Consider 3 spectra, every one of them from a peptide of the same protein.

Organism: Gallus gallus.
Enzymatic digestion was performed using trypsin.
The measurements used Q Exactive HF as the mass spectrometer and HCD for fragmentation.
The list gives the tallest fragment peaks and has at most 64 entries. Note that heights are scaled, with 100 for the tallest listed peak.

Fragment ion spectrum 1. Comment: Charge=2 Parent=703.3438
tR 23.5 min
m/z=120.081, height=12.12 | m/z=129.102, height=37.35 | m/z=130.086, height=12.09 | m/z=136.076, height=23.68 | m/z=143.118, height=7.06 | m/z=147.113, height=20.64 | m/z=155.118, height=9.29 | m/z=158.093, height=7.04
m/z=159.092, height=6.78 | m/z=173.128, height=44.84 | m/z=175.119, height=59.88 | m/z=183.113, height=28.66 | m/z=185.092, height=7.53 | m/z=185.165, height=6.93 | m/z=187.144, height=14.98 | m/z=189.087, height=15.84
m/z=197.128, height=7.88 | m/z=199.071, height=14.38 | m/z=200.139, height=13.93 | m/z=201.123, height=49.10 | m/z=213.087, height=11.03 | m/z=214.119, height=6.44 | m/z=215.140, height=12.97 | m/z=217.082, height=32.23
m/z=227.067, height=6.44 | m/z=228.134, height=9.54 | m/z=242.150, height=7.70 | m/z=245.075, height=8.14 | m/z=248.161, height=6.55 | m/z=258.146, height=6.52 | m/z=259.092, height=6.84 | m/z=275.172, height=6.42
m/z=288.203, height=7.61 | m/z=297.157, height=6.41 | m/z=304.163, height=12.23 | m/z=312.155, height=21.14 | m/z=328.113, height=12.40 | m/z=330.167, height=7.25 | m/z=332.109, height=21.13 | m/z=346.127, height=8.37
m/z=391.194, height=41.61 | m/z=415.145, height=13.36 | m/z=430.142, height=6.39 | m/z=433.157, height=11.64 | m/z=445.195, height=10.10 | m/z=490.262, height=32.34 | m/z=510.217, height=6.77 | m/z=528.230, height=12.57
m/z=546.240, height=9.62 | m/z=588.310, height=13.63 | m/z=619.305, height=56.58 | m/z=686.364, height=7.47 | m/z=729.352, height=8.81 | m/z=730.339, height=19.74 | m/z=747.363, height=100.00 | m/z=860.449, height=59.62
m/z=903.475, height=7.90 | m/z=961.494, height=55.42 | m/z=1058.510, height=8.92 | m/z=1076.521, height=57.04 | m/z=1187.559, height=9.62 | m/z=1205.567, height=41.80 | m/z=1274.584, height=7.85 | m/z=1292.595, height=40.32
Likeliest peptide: LSEDTLQEVSER
ID confidence: very strong, 99%
Annotated peaks:
747.363	y6
175.119	y1
860.449	y7
1076.521	y9
619.305	y5
961.494	y8
201.123	b2
173.128	a2
1205.567	y10
391.194	y3
1292.595	y11
490.262	y4
217.082	internal-SE
183.113	b2-H2O
312.155	b3-H2O
332.109	internal-SED
730.339	y6-NH3
189.087	internal-SE-CO
187.144	internal-TL-CO
199.071	internal-SE-H2O
215.140	internal-TL
528.230	b5-H2O
328.113	internal-EDT-H2O
304.163	y2
433.157	internal-SEDT
445.195	b4
546.240	b5
1187.559	y10-H2O
1058.510	y9-H2O
729.352	y6-H2O
346.127	internal-EDT
245.075	internal-ED
197.128	internal-TL-H2O
1274.584	y11-H2O
242.150	internal-LQ
330.167	b3
158.093	y1-NH3
227.067	internal-ED-H2O

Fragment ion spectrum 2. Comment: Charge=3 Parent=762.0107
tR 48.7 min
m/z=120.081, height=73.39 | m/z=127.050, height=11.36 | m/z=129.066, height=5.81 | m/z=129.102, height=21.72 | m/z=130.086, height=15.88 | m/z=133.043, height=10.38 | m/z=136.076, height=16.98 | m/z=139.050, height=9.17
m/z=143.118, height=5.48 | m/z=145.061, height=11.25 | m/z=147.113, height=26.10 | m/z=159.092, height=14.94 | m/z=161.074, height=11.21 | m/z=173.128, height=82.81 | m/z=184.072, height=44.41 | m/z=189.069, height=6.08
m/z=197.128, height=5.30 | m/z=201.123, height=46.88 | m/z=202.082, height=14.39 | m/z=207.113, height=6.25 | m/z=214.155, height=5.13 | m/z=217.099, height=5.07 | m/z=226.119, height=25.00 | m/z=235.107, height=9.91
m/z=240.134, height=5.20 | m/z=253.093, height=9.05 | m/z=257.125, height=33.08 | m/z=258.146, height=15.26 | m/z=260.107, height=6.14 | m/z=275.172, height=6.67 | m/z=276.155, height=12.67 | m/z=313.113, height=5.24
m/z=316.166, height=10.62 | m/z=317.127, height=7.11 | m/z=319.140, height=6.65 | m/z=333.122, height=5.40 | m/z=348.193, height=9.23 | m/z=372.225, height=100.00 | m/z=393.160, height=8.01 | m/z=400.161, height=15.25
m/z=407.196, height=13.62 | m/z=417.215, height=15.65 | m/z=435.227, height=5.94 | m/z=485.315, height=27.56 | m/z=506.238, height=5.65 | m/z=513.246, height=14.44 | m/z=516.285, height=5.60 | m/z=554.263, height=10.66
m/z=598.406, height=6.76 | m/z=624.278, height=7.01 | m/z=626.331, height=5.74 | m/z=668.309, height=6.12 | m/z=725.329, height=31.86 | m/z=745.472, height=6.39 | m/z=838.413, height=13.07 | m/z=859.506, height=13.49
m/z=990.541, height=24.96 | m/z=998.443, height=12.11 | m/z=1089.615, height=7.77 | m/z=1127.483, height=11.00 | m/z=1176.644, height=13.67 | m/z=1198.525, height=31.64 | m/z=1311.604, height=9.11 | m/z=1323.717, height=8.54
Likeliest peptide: GSGMQLFDHIAEC[+57.0215]LGNFMEK
ID confidence: very strong, 99%
Annotated peaks:
120.081	Imm-F
184.072	b3-H2O
725.329	y6
1198.525	y10
147.113	y1
129.102	y1-H2O
130.086	y1-NH3
258.146	y2-H2O
400.161	internal-FDH
513.246	internal-LFDH
202.082	b3
407.196	y3
838.413	y7
276.155	y2
998.443	y8
127.050	b2-H2O
145.061	b2
1127.483	y9
554.263	y4
133.043	Imm-C(cam)
1311.604	y11
393.160	internal-NFM
317.127	internal-GMQ
319.140	internal-GNF
668.309	y5
333.122	b4
Apparently also in the isolation window: SIFSVMNFILPQK/2 at m/z 762.42, with b2 201.123, y2 275.172, b3 348.193, y3 372.225, b4 435.227, y7 859.506, y8 990.541, y9 1089.615, y10 1176.644, y11 1323.717

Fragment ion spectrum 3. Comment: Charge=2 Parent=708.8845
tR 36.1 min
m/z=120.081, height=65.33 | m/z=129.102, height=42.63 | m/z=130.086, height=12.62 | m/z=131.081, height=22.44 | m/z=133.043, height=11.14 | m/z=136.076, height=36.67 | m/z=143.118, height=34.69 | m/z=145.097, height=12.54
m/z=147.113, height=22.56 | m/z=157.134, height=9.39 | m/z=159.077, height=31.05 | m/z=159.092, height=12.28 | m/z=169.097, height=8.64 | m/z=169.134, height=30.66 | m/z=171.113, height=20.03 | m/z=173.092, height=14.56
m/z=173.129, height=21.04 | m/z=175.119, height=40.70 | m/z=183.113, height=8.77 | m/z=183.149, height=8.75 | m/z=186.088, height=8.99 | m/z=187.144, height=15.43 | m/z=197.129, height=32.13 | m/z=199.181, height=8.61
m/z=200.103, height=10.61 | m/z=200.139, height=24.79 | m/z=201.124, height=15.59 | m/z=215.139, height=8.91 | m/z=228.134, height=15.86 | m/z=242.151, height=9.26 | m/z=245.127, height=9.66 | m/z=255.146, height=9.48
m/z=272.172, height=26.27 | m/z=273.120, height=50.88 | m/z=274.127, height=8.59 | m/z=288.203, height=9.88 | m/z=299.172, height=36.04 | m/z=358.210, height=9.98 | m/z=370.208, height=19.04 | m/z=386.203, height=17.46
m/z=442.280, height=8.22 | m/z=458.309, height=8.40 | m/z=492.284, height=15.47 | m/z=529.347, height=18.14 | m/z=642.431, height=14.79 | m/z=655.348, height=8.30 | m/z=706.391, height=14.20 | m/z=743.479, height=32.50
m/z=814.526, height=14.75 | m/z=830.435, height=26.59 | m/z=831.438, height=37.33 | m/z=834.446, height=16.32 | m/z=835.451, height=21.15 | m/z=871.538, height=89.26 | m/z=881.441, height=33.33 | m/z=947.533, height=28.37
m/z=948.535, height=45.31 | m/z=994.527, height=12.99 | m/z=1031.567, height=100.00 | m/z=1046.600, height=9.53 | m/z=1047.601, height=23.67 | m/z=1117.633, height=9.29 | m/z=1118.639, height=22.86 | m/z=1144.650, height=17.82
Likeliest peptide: SANLC[+57.0215]GATLAAVLR
ID confidence: very strong, 99%
Annotated peaks:
1031.567	y10
871.538	y9
273.120	b3
175.119	y1
299.172	internal-ANL
743.479	y7
159.077	b2
131.081	a2
529.347	y5
1144.650	y11
386.203	b4
642.431	y6
133.043	Imm-C(cam)
358.210	a4
288.203	y2
245.127	a3
242.151	internal-AAV
458.309	y4

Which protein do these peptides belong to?
Hexokinase-2 (HK2, A0A8V0ZAR2).

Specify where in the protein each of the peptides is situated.
LSEDTLQEVSER (364-375), GSGMQLFDHIAECLGNFMEK (454-473), SANLCGATLAAVLR (715-728).

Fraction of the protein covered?
Coverage by residue: 46 of 1250 (4%).